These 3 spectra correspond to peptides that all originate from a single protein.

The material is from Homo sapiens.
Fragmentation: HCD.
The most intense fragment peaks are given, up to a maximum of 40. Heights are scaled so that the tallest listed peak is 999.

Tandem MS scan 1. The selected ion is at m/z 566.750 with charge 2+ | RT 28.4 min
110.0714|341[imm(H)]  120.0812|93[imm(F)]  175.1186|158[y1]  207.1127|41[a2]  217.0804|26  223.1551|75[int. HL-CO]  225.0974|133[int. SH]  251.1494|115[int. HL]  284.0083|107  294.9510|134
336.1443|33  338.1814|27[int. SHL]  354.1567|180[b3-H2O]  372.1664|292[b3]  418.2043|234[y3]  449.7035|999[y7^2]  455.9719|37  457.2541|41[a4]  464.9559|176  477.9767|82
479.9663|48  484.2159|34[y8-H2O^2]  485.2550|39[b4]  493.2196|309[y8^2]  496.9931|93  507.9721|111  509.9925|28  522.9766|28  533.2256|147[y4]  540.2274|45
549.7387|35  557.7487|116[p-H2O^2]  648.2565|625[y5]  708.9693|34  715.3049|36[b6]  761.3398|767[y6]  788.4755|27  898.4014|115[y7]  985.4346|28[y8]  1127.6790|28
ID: FSHLDDNER (90%)

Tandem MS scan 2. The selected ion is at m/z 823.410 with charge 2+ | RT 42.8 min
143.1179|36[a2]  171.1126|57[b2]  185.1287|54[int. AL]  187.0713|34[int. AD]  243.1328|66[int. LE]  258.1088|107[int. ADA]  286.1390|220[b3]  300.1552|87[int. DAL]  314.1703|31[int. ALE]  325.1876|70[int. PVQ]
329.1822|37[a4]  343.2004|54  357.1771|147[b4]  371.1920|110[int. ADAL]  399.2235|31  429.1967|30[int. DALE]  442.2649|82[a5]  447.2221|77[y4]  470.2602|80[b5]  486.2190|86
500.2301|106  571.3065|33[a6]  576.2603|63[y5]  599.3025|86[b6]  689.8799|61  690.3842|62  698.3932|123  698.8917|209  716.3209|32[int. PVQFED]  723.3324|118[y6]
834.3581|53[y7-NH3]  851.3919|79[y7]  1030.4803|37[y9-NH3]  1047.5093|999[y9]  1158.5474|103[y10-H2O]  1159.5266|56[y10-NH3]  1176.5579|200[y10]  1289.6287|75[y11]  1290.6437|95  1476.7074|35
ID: VADALEPVQFEDGQK (99%)

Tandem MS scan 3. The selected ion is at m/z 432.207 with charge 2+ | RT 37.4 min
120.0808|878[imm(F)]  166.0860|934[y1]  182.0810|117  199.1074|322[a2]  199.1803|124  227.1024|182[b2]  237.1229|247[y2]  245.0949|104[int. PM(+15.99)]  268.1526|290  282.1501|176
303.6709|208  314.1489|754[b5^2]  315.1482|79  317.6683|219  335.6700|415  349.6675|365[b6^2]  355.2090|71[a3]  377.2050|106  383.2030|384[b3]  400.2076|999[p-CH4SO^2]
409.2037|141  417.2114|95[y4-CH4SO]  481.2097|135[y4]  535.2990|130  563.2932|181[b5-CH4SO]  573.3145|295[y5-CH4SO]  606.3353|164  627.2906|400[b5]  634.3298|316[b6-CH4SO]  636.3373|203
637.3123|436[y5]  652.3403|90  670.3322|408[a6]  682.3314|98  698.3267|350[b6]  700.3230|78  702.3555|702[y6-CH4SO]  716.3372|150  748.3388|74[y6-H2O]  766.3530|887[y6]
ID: PERPM(+15.99)AF (98%)

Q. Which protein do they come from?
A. cAMP-dependent protein kinase type I-alpha regulatory subunit (PRKAR1A, P10644).

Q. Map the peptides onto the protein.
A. PERPMAF (43-49), FSHLDDNER (138-146), VADALEPVQFEDGQK (267-281).

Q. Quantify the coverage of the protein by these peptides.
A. 31/381 residues (8%).